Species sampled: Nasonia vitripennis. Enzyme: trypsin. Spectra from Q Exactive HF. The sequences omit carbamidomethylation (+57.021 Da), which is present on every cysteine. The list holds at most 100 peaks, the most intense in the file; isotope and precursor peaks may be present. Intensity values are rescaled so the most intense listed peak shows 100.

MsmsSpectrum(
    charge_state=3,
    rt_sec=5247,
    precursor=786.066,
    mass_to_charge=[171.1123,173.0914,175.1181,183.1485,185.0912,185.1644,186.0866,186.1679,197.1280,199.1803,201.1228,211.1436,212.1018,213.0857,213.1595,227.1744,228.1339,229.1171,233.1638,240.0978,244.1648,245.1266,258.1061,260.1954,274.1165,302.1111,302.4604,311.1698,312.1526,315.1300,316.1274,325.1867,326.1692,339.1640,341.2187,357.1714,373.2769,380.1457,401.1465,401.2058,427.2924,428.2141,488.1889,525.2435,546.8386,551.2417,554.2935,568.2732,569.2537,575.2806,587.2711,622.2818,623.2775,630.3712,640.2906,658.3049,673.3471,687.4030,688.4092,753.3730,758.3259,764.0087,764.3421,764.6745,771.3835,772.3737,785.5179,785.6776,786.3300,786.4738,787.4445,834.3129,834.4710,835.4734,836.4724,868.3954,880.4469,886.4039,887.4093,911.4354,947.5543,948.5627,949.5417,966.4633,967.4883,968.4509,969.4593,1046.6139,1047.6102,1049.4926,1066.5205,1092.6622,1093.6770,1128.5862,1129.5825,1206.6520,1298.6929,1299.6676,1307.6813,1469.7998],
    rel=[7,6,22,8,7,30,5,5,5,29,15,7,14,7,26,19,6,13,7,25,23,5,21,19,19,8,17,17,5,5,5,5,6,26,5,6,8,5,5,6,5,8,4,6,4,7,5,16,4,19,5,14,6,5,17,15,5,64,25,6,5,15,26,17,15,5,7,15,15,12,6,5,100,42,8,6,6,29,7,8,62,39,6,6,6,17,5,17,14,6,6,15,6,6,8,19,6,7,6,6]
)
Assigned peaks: y2 260.20 | y3 373.28 | y5 630.37 | y6 687.40 | y7 834.47 | y8 947.55 | y9 1046.61 | y10 1206.65 | y11 1307.68 | b2 258.11 | b3 357.17 | b5 587.27 | b6 658.30 | b7 771.38 | b8 886.40 | b9 1049.49 | b2-18 240.10 | b3-18 339.16 | b5-18 569.25 | b6-18 640.29 | b7-18 753.37 | b8-18 868.40 | int(TA) 173.09 | int(VL-28) 185.16 | int(GQ) 186.09 | int(IL-28) 199.18 | int(VE-28) 201.12 | int(VL) 213.16 | int(IL) 227.17 | int(QV) 228.13 | int(VE) 229.12 | int(GQE) 315.13 | int(DYT) 380.15 | int(GQEI) 428.21 | int(VL-28) iso1 186.17 | y6 iso1 688.41 | y7 iso1 835.47 | y7 iso2 836.47 | b8 iso1 887.41 | y8 iso1 948.56 | y9 iso1 1047.61
Interpretation: EQVETALDYTCVLFGQEILK
How sure: confident
Theoretical neutral mass: 2355.1668 Da
Cleavages seen: 15 of 19
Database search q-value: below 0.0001
Species: Nasonia vitripennis
Residues whose order the peaks leave open: E1-Q2, E4-T5, Q16-E17, L19-K20